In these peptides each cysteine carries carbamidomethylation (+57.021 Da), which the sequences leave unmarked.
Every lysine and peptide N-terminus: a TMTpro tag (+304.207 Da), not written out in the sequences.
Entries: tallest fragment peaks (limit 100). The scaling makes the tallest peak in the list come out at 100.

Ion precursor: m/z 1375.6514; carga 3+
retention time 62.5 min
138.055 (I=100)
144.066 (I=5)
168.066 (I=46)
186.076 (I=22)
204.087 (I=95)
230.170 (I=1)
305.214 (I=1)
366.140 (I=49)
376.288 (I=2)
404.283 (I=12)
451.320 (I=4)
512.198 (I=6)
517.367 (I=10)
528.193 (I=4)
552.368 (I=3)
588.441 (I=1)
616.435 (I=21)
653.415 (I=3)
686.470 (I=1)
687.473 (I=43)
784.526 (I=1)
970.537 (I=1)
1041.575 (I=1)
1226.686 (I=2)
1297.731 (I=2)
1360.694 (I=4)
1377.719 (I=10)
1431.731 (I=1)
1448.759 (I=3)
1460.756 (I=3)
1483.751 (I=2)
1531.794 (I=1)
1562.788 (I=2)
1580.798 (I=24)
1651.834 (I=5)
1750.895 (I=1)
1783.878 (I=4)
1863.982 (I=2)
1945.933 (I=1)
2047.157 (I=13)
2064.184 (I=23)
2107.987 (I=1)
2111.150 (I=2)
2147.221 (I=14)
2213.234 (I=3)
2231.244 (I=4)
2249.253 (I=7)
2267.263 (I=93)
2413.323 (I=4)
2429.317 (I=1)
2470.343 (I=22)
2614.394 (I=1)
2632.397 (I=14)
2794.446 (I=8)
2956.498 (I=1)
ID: VLVAPPSEEANTTK, glycosylated (about 2061 Da of glycan, composition uncertain) (90%)
Precursor neutral mass: 4123.932 Da
Peaks accounted for:
ox HexNAc fragment	138.055
ox HexNAc fragment	144.066
ox HexNAc-2H2O	168.066
ox HexNAc-H2O	186.076
ox HexNAc	204.087
cleaved tag	305.214
ox HexHexNAc	366.140
a1	376.288
b1	404.283
y1	451.320
ox HexHexNAcFuc	512.198
b2	517.367
ox Hex2HexNAc	528.193
y2	552.368
a3	588.441
b3	616.435
y3	653.415
b4	687.473
b5	784.526
b9	1226.686
b10	1297.731
y10-NH3	1360.694
y10	1377.719
y11-NH3	1431.731
y11	1448.759
Y0	2064.184
Y1	2267.263
Y1+Fuc	2413.323
Y2	2470.343
Y3	2632.397
Y4	2794.446
Y5	2956.498

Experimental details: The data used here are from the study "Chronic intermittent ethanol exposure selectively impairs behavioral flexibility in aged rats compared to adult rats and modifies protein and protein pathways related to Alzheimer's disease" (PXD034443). Sample from Rattus norvegicus. The sample: material: hippocampus; time: young adult (8 weeks old at start); tmt mix: ethanol gavage and water gavage rats; fraction: 2. Cleaved with trypsin. MS instrument: Q Exactive HF.